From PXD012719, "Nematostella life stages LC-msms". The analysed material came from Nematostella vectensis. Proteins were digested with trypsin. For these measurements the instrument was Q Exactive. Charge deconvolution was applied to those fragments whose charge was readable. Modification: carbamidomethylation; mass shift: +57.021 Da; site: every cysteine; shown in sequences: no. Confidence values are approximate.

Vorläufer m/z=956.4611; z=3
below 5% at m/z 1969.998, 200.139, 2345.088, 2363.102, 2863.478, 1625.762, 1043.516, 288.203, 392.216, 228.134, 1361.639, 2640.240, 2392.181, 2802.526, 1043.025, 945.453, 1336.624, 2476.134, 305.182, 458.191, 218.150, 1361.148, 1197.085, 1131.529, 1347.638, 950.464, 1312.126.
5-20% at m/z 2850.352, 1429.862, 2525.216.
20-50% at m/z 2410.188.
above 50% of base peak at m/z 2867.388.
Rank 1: NLDDPIDDERLREEFSPYGTISSAK, high
Elemental formula: C123H191N33O46 | Calculated monoisotopic mass: 2866.3621 Da | Mass error: -0.2 ppm | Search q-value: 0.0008 | Protein: Polyadenylate-binding protein (NEMVEDRAFT_v1g230864, A7SSV8) | Residues whose order the peaks leave open: N1-L2, P5-D7, E9-G19
Peak labels: 2867.388 -> precursor, 2410.188 -> y21, 2525.216 -> y22, 1969.998 -> y17, 200.139 -> a2, 2345.088 -> b20-H2O, 2363.102 -> b20, 392.216 -> y4, 228.134 -> b2, 1361.639 -> b24++ iso1, 2640.240 -> y23, 2392.181 -> y21-H2O, 1043.025 -> y18++, 2476.134 -> b21, 305.182 -> y3, 458.191 -> b4, 218.150 -> y2, 1361.148 -> b24++, 1197.085 -> y21-NH3++, 1131.529 -> b19++, 950.464 -> precursor-H2O+++, 1312.126 -> y23-NH3++